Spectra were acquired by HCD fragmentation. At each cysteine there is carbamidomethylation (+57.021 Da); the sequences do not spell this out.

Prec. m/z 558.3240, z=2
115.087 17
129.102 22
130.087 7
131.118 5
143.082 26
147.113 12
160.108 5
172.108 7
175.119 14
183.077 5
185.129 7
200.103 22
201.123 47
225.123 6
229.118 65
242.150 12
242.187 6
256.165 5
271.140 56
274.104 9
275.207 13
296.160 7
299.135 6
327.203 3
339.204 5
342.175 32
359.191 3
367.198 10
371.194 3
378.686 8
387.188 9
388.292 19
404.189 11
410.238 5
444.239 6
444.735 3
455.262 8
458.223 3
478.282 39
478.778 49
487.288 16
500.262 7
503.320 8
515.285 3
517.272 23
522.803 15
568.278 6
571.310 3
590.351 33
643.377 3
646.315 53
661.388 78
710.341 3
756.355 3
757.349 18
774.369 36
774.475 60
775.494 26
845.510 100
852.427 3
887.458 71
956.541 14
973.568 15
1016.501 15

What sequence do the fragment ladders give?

The precursor is at m/z 558.3240, its charge is 2+, and its neutral mass is 1114.633 Da.

With water plus a proton (19.018) as the starting point, the y ladder from the C-terminus reads:
y1 147.113: +128.095 = K
y2 275.207: +128.094 = K
y3 388.292: +113.085 = L/I
y4 503.320: +115.028 = D
y5 590.351: +87.031 = S
y6 661.388: +71.037 = A
y7 774.475: +113.087 = L/I
y8 845.510: +71.035 = A
y9 973.568: +128.058 = Q
Whole peptide (MH+) minus the last y ion: 142.07 = perhaps A + A

b-ion ladder, read starting at the N-terminus, from a single proton (1.007):
b2 143.082: +142.075 = perhaps A + A
b3 271.140: +128.058 = Q
b4 342.175: +71.035 = A
b5 455.262: +113.087 = L/I

Result: (142.075 Da)QALASDLKK, incomplete where a mass is shown. L = Leu or Ile.

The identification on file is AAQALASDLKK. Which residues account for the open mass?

142.075: AA, 142.074 by calculation
The whole peptide comes to 1114.635 Da, against 1114.633 measured.

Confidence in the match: very strong, 99%
Matched peaks:
| m/z | ion |
|---|---|
| 115.087 | a2+ |
| 129.102 | y1-H2O+ |
| 130.087 | y1-NH3+ |
| 143.082 | b2+ |
| 147.113 | y1+ |
| 172.108 | int(AQ-CO) |
| 185.129 | int(AL) |
| 200.103 | int(AQ) |
| 201.123 | int(DL-CO) |
| 229.118 | int(DL) |
| 242.187 | int(LK) |
| 256.165 | int(ALA) |
| 271.140 | b3+ |
| 274.104 | int(ASD) |
| 275.207 | y2+ |
| 342.175 | b4+ |
| 387.188 | int(LASD) |
| 388.292 | y3+ |
| 455.262 | b5+ |
| 478.282 | y9-H2O++ |
| 478.778 | y9-NH3++ |
| 487.288 | y9++ |
| 503.320 | y4+ |
| 522.803 | y10++ |
| 590.351 | y5+ |
| 643.377 | y6-H2O+ |
| 661.388 | y6+ |
| 710.341 | b8-H2O+ |
| 774.475 | y7+ |
| 845.510 | y8+ |
| 956.541 | y9-NH3+ |
| 973.568 | y9+ |